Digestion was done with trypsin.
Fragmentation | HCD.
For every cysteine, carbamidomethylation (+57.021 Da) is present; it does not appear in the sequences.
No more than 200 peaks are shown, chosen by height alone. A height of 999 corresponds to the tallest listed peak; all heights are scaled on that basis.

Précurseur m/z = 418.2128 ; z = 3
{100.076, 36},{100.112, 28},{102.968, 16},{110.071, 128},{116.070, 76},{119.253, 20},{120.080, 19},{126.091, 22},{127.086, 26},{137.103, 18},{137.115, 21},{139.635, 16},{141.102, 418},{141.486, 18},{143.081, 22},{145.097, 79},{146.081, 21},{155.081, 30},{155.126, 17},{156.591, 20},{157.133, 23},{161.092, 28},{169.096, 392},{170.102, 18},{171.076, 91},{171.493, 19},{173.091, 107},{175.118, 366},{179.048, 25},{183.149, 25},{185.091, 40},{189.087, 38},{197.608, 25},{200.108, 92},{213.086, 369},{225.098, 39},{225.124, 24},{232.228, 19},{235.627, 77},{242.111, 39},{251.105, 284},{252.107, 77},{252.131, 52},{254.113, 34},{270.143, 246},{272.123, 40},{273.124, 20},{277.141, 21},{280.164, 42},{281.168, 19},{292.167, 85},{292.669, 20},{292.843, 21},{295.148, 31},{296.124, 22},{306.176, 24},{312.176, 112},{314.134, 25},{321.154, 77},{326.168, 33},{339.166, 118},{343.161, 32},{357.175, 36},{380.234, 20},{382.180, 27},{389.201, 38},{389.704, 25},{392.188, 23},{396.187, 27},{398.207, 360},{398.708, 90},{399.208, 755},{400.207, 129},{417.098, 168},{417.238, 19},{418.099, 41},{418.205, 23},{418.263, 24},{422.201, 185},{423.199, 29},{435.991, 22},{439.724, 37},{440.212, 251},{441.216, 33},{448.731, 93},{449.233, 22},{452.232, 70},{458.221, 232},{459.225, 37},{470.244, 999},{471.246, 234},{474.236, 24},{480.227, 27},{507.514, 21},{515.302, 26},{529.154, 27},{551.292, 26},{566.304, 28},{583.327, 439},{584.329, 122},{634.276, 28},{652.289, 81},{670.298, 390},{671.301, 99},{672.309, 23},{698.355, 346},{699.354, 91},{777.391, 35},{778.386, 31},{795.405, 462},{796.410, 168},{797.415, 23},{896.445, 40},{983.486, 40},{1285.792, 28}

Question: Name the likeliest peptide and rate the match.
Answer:
#1 PATSTPDLASHR 99%

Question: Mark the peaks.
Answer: 110.071 H immonium | 141.102 a2 | 145.097 int. AT-CO | 155.081 int. AT-H2O | 156.591 y2++ | 161.092 int. TS-CO | 169.096 b2 | 170.102 b2 isotope | 171.076 int. TS-H2O | 173.091 int. AT | 175.118 y1 | 185.091 int. PD-CO | 189.087 int. TS | 200.108 y3++ | 213.086 int. PD | 225.098 int. SH | 235.627 y4++ | 252.131 b3-H2O | 270.143 b3 | 292.167 y5++ | 292.669 y5++ isotope | 295.148 y2-NH3 | 296.124 int. TPD-H2O | 312.176 y2 | 314.134 int. TPD | 326.168 int. PDL | 339.166 b4-H2O | 357.175 b4 | 382.180 y3-NH3 | 389.201 y7-H2O++ | 389.704 y7-H2O++ isotope | 398.207 y7++ | 398.708 y7++ isotope | 399.208 y3 | 400.207 y3 isotope | 439.724 y8-H2O++ | 440.212 b5-H2O | 441.216 b5-H2O isotope | 448.731 y8++ | 449.233 y8++ isotope | 452.232 y4-H2O | 458.221 b5 | 459.225 b5 isotope | 470.244 y4 | 471.246 y4 isotope | 566.304 y5-NH3 | 583.327 y5 | 584.329 y5 isotope | 652.289 b7-H2O | 670.298 b7 | 671.301 b7 isotope | 672.309 b7 2nd isotope | 698.355 y6 | 699.354 y6 isotope | 777.391 y7-H2O | 795.405 y7 | 796.410 y7 isotope | 797.415 y7 2nd isotope | 896.445 y8 | 983.486 y9